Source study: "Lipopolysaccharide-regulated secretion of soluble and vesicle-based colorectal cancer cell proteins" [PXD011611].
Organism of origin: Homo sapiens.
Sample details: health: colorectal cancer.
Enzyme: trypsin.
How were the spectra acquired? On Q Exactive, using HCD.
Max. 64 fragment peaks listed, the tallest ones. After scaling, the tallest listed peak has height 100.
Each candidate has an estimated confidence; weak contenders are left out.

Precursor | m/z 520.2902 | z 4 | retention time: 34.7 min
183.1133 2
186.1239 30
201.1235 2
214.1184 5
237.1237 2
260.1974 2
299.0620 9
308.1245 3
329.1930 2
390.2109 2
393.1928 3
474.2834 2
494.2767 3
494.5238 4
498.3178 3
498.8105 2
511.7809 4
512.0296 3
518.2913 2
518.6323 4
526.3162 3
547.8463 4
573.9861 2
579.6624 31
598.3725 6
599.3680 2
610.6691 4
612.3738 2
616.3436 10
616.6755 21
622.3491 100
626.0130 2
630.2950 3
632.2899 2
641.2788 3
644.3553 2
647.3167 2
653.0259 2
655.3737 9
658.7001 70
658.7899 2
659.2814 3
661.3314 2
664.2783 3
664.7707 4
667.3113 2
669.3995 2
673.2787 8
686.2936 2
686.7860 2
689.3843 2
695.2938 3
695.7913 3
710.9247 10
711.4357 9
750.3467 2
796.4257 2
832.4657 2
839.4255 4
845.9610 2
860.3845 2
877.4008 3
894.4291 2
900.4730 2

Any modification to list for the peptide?
Yes, namely carbamidomethylation on C4.

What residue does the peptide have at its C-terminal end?
The residue is arginine (R).

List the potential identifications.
{"NVQC[+57.0215]RPTQVQLRPVQVR": "confident, 99%"}

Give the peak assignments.
622.3491 is y15+++, 579.6624 is y14+++, 186.1239 is a2+, 710.9247 is y12++, 655.3737 is y16+++, 598.3725 is y5+, 214.1184 is b2+, 547.8463 is y9++, 498.3178 is y8++, 641.2788 is b5-NH3+, 526.3162 is y13+++, 474.2834 is y12+++

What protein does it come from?
Platelet-derived growth factor subunit B (PDGFB, P01127), residues 138 to 154.

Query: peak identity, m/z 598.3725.
The ion y5+ accounts for m/z 598.3725: the last 5 residues (PVQVR), charge 1+.

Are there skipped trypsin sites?
There are none.